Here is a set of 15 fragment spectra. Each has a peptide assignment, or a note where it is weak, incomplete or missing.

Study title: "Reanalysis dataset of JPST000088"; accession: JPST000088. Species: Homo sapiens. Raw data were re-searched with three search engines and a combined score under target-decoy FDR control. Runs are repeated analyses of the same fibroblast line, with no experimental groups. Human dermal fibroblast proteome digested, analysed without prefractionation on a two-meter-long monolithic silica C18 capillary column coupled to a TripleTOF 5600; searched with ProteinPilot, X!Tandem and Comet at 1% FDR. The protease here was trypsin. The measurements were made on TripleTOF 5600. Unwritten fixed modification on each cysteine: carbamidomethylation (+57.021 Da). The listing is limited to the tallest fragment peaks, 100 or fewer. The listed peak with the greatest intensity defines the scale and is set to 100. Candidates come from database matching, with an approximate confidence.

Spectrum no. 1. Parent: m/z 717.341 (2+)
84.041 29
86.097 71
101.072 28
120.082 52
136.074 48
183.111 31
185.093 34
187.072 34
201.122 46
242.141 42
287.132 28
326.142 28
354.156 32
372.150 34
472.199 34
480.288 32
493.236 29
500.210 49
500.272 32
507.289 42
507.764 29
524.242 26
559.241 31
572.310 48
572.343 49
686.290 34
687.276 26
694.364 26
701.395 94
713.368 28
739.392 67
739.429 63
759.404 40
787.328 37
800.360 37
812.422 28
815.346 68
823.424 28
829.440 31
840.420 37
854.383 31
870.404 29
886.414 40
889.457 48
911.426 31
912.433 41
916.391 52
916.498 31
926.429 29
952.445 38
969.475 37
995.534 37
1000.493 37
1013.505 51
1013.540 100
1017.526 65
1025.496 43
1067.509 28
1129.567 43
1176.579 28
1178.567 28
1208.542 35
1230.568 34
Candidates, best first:
#1 EGM(ox)SPSEKPAWAK (confidence 0.90)
Calculated mass: 1432.6657 Da | Cleavages seen: 5 of 12 | Protein match: TRAF2 and NCK-interacting protein kinase (TNIK, Q9UKE5) | Protein positions: 523-535 | Protein's organism: Homo sapiens
Matched peaks:
572.310,y5
829.440,y7
916.498,y8
1013.540,y9
187.072,b2
201.122,y2-NH3
812.422,y7-NH3
995.534,y9-H2O
1230.568,y11-NH3

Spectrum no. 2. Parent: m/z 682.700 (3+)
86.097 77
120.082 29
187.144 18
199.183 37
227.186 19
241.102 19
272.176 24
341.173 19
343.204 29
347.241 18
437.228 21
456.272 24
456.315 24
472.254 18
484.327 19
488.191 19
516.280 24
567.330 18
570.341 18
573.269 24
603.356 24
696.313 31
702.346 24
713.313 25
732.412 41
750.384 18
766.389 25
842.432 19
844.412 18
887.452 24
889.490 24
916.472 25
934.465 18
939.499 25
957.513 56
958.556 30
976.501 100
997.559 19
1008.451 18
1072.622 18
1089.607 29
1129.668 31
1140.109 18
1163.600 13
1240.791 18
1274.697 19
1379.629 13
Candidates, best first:
#1 GDADVFVNVGNLLEFLAPR (confidence 0.70)
Matched peaks:
272.176,y2
343.204,y3
603.356,y5
732.412,y6
958.556,y8
1072.622,y9
86.097,imm(L/I)
120.082,imm(F)

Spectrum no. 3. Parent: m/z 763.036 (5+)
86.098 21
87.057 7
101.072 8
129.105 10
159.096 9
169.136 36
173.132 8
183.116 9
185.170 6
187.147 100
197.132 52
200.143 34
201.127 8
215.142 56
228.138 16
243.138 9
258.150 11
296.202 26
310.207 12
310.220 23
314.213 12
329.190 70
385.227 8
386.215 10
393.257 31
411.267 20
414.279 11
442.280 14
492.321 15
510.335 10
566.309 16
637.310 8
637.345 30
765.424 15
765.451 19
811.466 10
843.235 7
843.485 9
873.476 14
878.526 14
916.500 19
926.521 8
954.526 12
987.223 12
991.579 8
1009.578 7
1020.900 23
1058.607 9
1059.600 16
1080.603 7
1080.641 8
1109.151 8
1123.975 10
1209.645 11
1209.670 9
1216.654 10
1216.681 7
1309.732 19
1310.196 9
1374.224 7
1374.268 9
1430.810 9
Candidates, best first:
#1 TLNIPVLTVIEWSQVHFLREIIEAMLKAYQQK (confidence 0.90)
Calculated mass: 3810.0906 Da | Cleavages seen: 19 of 31 | Protein match: Lysosome membrane protein 2 (SCARB2, Q14108) | Protein positions: 135-166 | Protein's organism: Homo sapiens
Matched peaks:
566.309,y4
637.345,y5
765.424,y6
878.526,y7
1009.578,y8
1080.603,y9
1209.645,y10
1059.600,y17^2+
1109.151,y18^2+
1216.654,y20^2+
811.466,y20^3+
1309.732,y21^2+
873.476,y21^3+
1374.224,y22^2+
916.500,y22^3+
1430.810,y23^2+
987.223,y24^3+
1020.900,y25^3+
1058.607,y26^3+
1123.975,y28^3+
215.142,b2
329.190,b3
442.280,b4
129.105,y1-H2O
258.150,y2-NH3
385.227,y3-H2O
386.215,y3-NH3
197.132,b2-H2O
187.147,a2
414.279,a4
296.202,int. VLT-H2O
314.213,int. VLT
411.267,int. PVLT
510.335,int. PVLTV
86.098,imm(L/I)
87.057,imm(N)
101.072,imm(Q)
159.096,imm(W)

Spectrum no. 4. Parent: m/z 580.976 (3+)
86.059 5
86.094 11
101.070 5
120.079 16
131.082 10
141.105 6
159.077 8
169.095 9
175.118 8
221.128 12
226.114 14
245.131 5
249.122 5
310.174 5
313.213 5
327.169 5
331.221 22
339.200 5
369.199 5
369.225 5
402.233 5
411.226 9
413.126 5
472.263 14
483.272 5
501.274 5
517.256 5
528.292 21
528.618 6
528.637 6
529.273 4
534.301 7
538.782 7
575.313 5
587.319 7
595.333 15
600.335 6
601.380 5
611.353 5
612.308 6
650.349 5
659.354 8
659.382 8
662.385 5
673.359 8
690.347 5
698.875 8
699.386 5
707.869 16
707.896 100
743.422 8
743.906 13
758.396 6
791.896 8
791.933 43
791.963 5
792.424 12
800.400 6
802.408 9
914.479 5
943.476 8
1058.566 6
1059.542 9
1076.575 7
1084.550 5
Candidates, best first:
#1 GTPAPQISWIFPDRR (confidence 0.99)
Calculated mass: 1739.9107 Da | Cleavages seen: 8 of 14 | Protein match: Matrix-remodeling-associated protein 5 (MXRA5, Q9NR99) | Protein positions: 1976-1990 | Protein's organism: Homo sapiens
Matched peaks:
175.118,y1
331.221,y2
402.233,y6^2+
1076.575,y8
538.782,y8^2+
595.333,y9^2+
659.354,y10^2+
707.896,y11^2+
791.933,y13^2+
528.292,y13^3+
159.077,b2
327.169,b4
313.213,y2-H2O
1058.566,y8-H2O
1059.542,y8-NH3
650.349,y10-H2O^2+
698.875,y11-H2O^2+
699.386,y11-NH3^2+
131.082,a2
575.313,precursor-NH3^3+
245.131,int. FP
86.094,imm(L/I)
101.070,imm(Q)
120.079,imm(F)

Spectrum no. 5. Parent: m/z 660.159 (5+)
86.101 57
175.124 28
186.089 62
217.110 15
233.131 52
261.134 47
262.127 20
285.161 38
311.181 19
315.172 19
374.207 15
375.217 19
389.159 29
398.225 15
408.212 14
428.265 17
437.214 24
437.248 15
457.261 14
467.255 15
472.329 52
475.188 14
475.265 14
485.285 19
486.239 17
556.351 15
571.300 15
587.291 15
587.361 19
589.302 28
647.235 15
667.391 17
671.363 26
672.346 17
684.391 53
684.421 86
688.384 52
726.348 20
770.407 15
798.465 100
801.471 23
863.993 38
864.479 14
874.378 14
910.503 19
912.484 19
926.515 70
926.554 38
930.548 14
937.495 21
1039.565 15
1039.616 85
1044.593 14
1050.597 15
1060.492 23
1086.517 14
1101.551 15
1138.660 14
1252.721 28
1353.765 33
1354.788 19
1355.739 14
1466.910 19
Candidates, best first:
#1 GQVLSVCVEEENIIPYITNVLQNPDLALR (confidence 0.90)
Calculated mass: 3295.7122 Da | Cleavages seen: 14 of 28 | Protein match: Clathrin heavy chain 1 (CLTC, Q00610) | Protein positions: 322-350 | Protein's organism: Homo sapiens
Matched peaks:
472.329,y4
587.361,y5
684.391,y6
798.465,y7
926.515,y8
1039.616,y9
1138.660,y10
1252.721,y11
1353.765,y12
863.993,y15^2+
186.089,b2
285.161,b3
485.285,b5
1101.551,b10
667.391,y6-NH3
467.255,b5-H2O
726.348,b7-H2O
315.172,int. TNV
589.302,int. PYITN

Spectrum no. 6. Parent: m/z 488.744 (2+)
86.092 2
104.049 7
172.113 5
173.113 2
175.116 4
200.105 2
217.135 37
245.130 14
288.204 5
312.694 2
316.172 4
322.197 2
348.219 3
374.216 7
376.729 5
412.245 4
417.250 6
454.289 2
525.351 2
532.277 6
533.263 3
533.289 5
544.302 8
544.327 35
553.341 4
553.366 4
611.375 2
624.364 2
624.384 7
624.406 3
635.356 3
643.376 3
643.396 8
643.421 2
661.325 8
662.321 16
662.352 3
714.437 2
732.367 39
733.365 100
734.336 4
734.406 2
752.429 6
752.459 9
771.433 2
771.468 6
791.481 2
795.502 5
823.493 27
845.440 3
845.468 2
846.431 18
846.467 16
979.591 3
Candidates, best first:
#1 MLAEDELR (confidence 0.99)
Calculated mass: 975.4695 Da | Cleavages seen: 7 of 7
Matched peaks:
175.116,y1
288.204,y2
417.250,y3
532.277,y4
661.325,y5
732.367,y6
845.440,y7
245.130,b2
316.172,b3
217.135,a2

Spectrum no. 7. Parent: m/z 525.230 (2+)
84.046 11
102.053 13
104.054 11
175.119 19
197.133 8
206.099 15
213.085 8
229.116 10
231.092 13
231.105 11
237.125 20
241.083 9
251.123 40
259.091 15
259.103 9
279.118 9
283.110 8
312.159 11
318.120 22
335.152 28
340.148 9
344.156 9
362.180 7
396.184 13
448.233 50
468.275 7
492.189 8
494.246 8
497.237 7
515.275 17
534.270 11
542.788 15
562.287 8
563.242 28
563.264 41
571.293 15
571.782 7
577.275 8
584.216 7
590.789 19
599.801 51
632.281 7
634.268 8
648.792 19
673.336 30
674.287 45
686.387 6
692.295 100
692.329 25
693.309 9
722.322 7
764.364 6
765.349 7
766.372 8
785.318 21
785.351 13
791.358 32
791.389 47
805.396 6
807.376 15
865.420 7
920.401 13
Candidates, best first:
#1 EEVEDLCR (confidence 0.99)
Calculated mass: 1048.4495 Da | Cleavages seen: 7 of 7 | Protein match: Delta-1-pyrroline-5-carboxylate synthase (ALDH18A1, P54886) | Protein positions: 540-547 | Protein's organism: Homo sapiens
Matched peaks:
175.119,y1
335.152,y2
448.233,y3
563.264,y4
692.295,y5
791.358,y6
396.184,y6^2+
920.401,y7
259.091,b2
318.120,y2-NH3
674.287,y5-H2O
241.083,b2-H2O
340.148,b3-H2O
584.216,b5-H2O
102.053,a1
231.092,a2

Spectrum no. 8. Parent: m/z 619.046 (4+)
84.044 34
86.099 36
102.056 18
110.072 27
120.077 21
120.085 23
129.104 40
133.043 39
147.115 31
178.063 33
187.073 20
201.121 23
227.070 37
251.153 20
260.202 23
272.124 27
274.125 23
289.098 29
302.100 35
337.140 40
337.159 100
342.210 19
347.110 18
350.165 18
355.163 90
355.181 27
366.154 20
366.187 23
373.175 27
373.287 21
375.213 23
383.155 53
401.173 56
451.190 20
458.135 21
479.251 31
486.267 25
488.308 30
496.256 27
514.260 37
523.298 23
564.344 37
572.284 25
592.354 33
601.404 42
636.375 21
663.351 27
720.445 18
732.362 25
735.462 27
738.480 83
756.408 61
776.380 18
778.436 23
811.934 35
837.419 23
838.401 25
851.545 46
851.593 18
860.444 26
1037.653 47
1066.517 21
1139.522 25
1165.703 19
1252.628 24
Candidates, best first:
#1 EDGVLCCQGECQWLHLDLIK (confidence 0.90)
Calculated mass: 2472.1236 Da | Cleavages seen: 12 of 19 | Protein match: Spermidine synthase (SRM, P19623) | Protein positions: 199-218 | Protein's organism: Homo sapiens
Matched peaks:
147.115,y1
260.202,y2
373.287,y3
488.308,y4
601.404,y5
851.545,y7
1165.703,y9
663.351,y10^2+
756.408,y12^2+
302.100,b3
401.173,b4
514.260,b5
129.104,y1-H2O
720.445,y6-H2O
227.070,b2-H2O
383.155,b4-H2O
102.056,a1
373.175,a4
84.044,imm(E-H2O)
86.099,imm(L/I)
110.072,imm(H)
133.043,imm(C(cam))

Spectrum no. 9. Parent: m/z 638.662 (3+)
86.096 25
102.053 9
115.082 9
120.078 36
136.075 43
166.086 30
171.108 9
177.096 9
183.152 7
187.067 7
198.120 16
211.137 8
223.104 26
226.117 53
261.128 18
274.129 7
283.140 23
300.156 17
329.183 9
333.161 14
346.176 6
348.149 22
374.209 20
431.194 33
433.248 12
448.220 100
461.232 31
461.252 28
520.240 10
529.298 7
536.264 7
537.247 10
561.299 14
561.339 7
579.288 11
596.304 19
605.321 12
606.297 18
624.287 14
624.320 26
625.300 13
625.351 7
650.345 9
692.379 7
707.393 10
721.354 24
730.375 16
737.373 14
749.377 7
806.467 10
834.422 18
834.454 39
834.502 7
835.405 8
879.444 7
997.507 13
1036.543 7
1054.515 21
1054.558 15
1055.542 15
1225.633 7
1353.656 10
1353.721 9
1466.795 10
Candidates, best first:
#1 FASAAKEGATKFGSQASQK (confidence 0.60)
Matched peaks:
433.248,y4
561.299,y5
448.220,b5
605.321,b12^2+
1353.656,b14
834.422,y8-H2O
835.405,y8-NH3
596.304,b12-H2O^2+

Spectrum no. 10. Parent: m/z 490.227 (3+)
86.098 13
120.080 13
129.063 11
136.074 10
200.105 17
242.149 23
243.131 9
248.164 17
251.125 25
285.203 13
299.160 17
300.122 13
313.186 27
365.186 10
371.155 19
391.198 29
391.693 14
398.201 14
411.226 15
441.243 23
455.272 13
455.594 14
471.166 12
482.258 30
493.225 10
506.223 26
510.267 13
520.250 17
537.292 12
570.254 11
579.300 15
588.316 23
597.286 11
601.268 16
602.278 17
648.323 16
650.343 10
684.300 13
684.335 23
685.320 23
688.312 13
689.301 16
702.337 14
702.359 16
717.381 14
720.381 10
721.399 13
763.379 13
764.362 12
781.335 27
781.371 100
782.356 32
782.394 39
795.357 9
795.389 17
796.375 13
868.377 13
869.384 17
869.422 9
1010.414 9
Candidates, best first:
#1 AGALQCSPSDAYTK (confidence 0.99)
Calculated mass: 1467.6664 Da | Cleavages seen: 10 of 13 | Protein match: Talin-1 (TLN1, Q9Y490) | Protein positions: 1934-1947 | Protein's organism: Homo sapiens
Matched peaks:
248.164,y2
411.226,y3
482.258,y4
597.286,y5
781.371,y7
129.063,b2
200.105,b3
313.186,b4
441.243,b5
601.268,b6
688.312,b7
1010.414,y9-H2O
242.149,int. GAL
371.155,int. PSDA
86.098,imm(L/I)
136.074,imm(Y)

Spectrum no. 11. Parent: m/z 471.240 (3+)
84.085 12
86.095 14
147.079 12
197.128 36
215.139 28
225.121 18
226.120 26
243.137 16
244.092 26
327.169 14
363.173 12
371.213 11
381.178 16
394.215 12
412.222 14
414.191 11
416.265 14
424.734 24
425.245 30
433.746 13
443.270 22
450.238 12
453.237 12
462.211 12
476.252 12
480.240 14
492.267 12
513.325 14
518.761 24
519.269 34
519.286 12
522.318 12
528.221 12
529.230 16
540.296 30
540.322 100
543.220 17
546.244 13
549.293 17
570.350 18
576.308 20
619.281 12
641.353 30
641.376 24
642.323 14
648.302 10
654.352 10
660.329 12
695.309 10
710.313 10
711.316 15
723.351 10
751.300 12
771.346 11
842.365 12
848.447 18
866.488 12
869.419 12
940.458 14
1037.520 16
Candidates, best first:
#1 ELSSEPQTPPAQK (confidence 0.90)
Calculated mass: 1410.6991 Da | Cleavages seen: 5 of 12 | Protein match: Microtubule-associated protein 1A (MAP1A, P78559) | Protein positions: 497-509 | Protein's organism: Homo sapiens
Matched peaks:
443.270,y4
540.322,y5
641.353,y6
866.488,y8
433.746,y8^2+
243.137,b2
546.244,b5
771.346,b7
424.734,y8-H2O^2+
225.121,b2-H2O
215.139,a2
327.169,int. PQT
394.215,int. PPAQ
86.095,imm(L/I)

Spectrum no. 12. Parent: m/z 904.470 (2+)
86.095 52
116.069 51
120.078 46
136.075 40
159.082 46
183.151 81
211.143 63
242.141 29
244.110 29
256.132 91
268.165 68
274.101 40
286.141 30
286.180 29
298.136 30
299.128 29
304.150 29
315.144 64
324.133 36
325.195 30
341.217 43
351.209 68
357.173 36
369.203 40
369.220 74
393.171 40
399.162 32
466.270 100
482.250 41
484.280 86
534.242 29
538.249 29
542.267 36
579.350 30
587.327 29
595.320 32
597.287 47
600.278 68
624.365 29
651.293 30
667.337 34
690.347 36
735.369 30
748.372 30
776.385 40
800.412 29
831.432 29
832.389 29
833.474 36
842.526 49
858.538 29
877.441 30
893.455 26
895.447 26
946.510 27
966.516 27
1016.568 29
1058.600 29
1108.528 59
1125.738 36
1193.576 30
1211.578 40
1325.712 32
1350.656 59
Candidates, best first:
#1 WGALGDYLSFTIPLGTP (confidence 0.90)
Calculated mass: 1806.9192 Da | Cleavages seen: 6 of 16 | Protein match: Gamma-secretase subunit PEN-2 (PSENEN, Q9NZ42) | Protein positions: 85-101 | Protein's organism: Homo sapiens
Matched peaks:
116.069,y1
484.280,y5
244.110,b2
315.144,b3
600.278,b6
1211.578,b11
256.132,y3-H2O
369.220,y4-H2O
466.270,y5-H2O
579.350,y6-H2O
1193.576,b11-H2O
895.447,precursor-H2O^2+
268.165,int. PLG
286.141,int. LGD
86.095,imm(L/I)
136.075,imm(Y)

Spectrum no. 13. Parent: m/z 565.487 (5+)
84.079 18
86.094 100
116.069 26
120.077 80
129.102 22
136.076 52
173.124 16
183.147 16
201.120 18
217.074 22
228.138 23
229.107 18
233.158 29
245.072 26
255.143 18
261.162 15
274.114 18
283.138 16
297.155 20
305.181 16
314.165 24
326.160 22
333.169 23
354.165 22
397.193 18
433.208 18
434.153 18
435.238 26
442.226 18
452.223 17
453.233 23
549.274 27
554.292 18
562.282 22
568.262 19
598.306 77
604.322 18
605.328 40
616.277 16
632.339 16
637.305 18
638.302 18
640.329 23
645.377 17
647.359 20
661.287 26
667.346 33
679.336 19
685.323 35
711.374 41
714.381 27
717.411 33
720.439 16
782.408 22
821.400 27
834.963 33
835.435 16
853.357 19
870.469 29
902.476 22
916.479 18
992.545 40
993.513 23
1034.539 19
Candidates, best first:
#1 VQCCLYFIAPSGHGLKPLDIEFMK (confidence 0.60)
Matched peaks:
667.346,y5
714.381,y12^2+
834.963,y15^2+
870.469,y16^2+
228.138,b2
661.287,b5
129.102,y1-H2O
86.094,imm(L/I)
136.076,imm(Y)

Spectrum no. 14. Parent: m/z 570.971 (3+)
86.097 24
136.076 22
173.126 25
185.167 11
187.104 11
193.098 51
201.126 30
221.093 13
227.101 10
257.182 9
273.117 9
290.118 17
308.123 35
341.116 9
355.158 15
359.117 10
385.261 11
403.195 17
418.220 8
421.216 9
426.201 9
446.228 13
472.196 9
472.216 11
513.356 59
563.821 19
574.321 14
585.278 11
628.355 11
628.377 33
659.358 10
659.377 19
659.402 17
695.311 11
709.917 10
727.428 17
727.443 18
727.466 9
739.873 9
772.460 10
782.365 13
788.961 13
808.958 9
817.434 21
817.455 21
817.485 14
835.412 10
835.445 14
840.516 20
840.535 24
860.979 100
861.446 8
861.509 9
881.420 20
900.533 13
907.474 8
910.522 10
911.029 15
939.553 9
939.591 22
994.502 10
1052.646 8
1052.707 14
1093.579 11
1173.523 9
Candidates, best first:
#1 EDNLIPEQINASIVR (confidence 0.90)
Calculated mass: 1709.8948 Da | Cleavages seen: 6 of 14 | Protein match: Tyrosine-protein phosphatase non-receptor type 13 (PTPN13, Q12923) | Protein positions: 1518-1532 | Protein's organism: Homo sapiens
Matched peaks:
659.377,y6
772.460,y7
900.533,y8
563.821,y10^2+
359.117,b3
472.196,b4
585.278,b5
341.116,b3-H2O
86.097,imm(L/I)

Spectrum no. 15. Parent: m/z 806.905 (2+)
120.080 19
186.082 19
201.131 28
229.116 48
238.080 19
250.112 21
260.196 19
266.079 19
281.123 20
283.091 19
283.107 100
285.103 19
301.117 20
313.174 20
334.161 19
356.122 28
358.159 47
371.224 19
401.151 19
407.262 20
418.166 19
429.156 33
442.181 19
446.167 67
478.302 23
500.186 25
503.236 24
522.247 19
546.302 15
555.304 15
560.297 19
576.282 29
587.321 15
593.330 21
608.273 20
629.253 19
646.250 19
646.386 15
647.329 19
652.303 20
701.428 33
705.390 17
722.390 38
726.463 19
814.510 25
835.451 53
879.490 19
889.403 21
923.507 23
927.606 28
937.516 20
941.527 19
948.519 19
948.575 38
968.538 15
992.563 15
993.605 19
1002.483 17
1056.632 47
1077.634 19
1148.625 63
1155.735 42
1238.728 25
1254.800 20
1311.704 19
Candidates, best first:
#1 VEVCKCIMDAFIK (confidence 0.90)
Calculated mass: 1611.7823 Da | Cleavages seen: 5 of 12 | Protein match: VPS35 endosomal protein-sorting factor-like (VPS35L, Q7Z3J2) | Protein positions: 583-595 | Protein's organism: Homo sapiens
Matched peaks:
260.196,y2
407.262,y3
478.302,y4
593.330,y5
229.116,b2
120.080,imm(F)